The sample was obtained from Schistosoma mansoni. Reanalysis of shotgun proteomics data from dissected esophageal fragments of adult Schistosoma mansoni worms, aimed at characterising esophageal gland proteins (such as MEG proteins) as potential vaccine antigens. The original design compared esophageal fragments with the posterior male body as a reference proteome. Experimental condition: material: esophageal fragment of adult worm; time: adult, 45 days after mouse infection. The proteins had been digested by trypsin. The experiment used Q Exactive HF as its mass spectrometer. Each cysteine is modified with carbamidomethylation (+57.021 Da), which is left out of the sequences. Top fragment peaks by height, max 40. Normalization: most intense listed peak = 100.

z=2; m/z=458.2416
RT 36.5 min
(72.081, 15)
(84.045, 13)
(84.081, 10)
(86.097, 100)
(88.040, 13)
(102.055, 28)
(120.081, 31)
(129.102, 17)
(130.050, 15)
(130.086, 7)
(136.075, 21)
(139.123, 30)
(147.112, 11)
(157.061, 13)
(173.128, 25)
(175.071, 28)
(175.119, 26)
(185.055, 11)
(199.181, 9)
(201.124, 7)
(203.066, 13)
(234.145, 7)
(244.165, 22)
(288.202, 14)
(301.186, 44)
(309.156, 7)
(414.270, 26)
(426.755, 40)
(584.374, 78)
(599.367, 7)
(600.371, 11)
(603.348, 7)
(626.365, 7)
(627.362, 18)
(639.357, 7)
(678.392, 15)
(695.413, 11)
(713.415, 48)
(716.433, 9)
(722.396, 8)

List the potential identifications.
DSEGLLGPK
Conf.: confident

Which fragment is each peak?
ion	m/z
immonium L/I	86.10
y6	584.37
y7	713.42
y3	301.19
a2	175.07
immonium E	102.06
y4	414.27
y2	244.17
y1-H2O	129.10
immonium E-H2O	84.05
b2	203.07
a1	88.04
y1	147.11
y7-H2O	695.41
b2-H2O	185.06
immonium K-NH3	84.08
y1-NH3	130.09

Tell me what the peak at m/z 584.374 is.
m/z 584.374, ion y6, the last 6 residues (GLLGPK), charge 1+.

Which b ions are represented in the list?
b2.